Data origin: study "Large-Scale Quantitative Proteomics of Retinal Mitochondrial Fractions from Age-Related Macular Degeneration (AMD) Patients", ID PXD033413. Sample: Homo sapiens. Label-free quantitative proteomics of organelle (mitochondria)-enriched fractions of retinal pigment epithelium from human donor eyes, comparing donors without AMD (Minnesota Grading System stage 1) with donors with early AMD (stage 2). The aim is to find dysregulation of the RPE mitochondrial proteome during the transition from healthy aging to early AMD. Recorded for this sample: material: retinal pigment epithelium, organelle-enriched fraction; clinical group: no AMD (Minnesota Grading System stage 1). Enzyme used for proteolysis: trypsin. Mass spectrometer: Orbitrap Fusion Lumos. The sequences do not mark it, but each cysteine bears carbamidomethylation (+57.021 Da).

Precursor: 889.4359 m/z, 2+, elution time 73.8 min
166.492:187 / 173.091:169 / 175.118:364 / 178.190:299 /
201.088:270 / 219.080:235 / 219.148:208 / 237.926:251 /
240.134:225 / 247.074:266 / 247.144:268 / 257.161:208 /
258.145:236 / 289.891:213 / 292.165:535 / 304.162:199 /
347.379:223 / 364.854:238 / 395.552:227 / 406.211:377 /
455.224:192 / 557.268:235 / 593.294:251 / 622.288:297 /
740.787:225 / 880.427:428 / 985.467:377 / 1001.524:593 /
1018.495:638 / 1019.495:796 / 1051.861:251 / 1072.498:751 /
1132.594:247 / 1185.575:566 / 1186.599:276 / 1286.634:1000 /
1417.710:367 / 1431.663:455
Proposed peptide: EAYKTLSSLYSEMQK (0.99)
Molecular formula: C78H124N18O27S
Theoretical neutral mass: 1776.8604 Da
Precursor error: -1.8 ppm
Share of listed intensity explained: 34%
Bonds covered: 7 of 14
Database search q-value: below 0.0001
From protein: Osteopetrosis-associated transmembrane protein 1 (OSTM1, Q86WC4)
Location: 226-240
Residues whose order the peaks leave open: E1-A2, Y3-K4, S8-Y10, S11-E12, M13-K15
Labelled peaks:
m/z 173.091: a2
m/z 201.088: b2
m/z 257.161: y2-H2O
m/z 258.145: y2-NH3
m/z 406.211: y3
m/z 593.294: b5
m/z 622.288: y5
m/z 985.467: y8
m/z 1072.498: y9
m/z 1185.575: y10
m/z 1286.634: y11